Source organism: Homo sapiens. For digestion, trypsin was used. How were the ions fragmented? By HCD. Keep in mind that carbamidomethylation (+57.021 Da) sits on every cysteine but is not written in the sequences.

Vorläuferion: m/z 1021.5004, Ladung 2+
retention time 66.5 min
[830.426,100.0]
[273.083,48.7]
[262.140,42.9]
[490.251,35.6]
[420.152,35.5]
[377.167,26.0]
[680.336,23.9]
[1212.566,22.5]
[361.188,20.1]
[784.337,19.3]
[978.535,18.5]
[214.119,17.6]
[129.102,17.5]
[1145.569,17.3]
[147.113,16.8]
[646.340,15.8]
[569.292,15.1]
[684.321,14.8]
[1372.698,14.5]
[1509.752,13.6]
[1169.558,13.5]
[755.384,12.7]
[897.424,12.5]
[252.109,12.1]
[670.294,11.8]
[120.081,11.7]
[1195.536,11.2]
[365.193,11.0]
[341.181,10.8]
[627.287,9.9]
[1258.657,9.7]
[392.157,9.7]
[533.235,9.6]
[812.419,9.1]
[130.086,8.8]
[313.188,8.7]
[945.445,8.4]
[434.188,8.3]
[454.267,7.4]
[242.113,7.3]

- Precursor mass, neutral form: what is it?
  2040.986 Da, found by subtracting 1.00728 from the m/z and multiplying the difference by 2.

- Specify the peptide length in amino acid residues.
  19 amino acid residues.

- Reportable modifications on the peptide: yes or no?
  Reportable modification: yes; carbamylation on the N-terminus.

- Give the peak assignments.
    120.081 imm. F
  129.102 y1-H2O
  130.086 y1-NH3
  147.113 y1
  242.113 internal PSG
  252.109 internal HN
  262.140 y2
  273.083 b3
  341.181 internal PSGV
  365.193 internal IHN
  377.167 y3
  392.157 a4
  420.152 b4
  454.267 internal PSGVL
  490.251 y4
  533.235 b5
  569.292 internal PSGVLD
  646.340 y6
  670.294 b6
  755.384 y14++
  784.337 b7
  812.419 y8-H2O
  830.426 y8
  897.424 b8
  945.445 y9
  1145.569 y11
  1195.536 b11-NH3
  1212.566 b11
  1258.657 y12
  1372.698 y13
  1509.752 y14

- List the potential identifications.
  (+43.01)-GDGFIHNLSLDPSGVLDDK
Reliability: confident, 99%

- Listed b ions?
  b3, b4, b5, b6, b7, b8 and b11.

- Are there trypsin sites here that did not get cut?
  Count: 0.

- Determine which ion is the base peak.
  m/z 830.426 corresponds to y8, i.e. the last 8 residues (PSGVLDDK), charge 1+.